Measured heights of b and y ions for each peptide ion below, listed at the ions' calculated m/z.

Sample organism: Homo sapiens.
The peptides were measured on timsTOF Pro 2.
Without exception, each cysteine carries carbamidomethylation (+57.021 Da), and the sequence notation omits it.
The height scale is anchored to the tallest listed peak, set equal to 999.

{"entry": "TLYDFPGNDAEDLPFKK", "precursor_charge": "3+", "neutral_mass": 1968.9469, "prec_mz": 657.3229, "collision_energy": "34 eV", "MZ": [275.208,378.202,438.745,474.263,493.229,519.329,632.413,640.298,665.836,739.370,747.440,796.883,876.483,878.415,934.957,947.520,1176.589,1233.611,1338.548,1477.732], "RelativeIntensity": [217,230,363,363,133,439,221,343,999,410,381,166,188,565,268,226,213,60,120,126], "label": ["y(2)","b(3)","y(7)^2+","y(8)^2+","b(4)","y(4)","y(5)","b(5)","y(12)^2+","y(13)^2+","y(6)","y(14)^2+","y(7)","y(15)^2+","y(16)^2+","y(8)","y(10)","y(11)","b(12)","y(13)"]}

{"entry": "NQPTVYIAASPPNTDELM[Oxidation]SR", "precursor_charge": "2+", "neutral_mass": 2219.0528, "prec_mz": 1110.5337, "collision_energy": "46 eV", "MZ": [540.278,703.341,867.388,887.462,958.499,1045.531,1175.536,1262.568,1404.642], "RelativeIntensity": [402,679,440,754,999,478,478,547,496], "label": ["b(5)","b(6)","y(7)","b(8)","b(9)","b(10)","y(10)","y(11)","y(13)"]}

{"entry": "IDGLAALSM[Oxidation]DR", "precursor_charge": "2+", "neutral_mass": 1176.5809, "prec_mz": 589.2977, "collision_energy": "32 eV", "MZ": [229.118,399.224,524.213,637.297,708.334,741.414,779.372,1064.504], "RelativeIntensity": [999,472,825,800,652,658,875,490], "label": ["b(2)","b(4)","y(4)","y(5)","y(6)","b(8)","y(7)","y(10)"]}

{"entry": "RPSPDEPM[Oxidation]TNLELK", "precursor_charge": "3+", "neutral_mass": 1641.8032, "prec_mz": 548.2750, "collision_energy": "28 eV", "MZ": [260.197,341.193,359.211,389.239,390.188,432.728,463.705,481.255,502.324,514.229,553.273,616.366,627.793,682.315,717.414,748.856,864.450,926.404,961.502], "RelativeIntensity": [220,238,246,213,387,329,76,625,175,309,800,197,199,999,452,284,251,94,186], "label": ["y(2)","b(3)","y(6)^2+","y(3)","b(7)^2+","y(7)^2+","b(8)^2+","y(8)^2+","y(4)","b(9)^2+","b(5)","y(5)","b(11)^2+","b(6)","y(6)","b(13)^2+","y(7)","b(8)","y(8)"]}

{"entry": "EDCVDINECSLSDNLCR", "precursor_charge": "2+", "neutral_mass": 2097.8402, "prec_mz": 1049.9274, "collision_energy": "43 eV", "MZ": [405.107,619.203,677.304,732.287,764.336,877.420,1124.482,1253.525], "RelativeIntensity": [434,469,902,482,999,606,861,889], "label": ["b(3)","b(5)","y(5)","b(6)","y(6)","y(7)","y(9)","y(10)"]}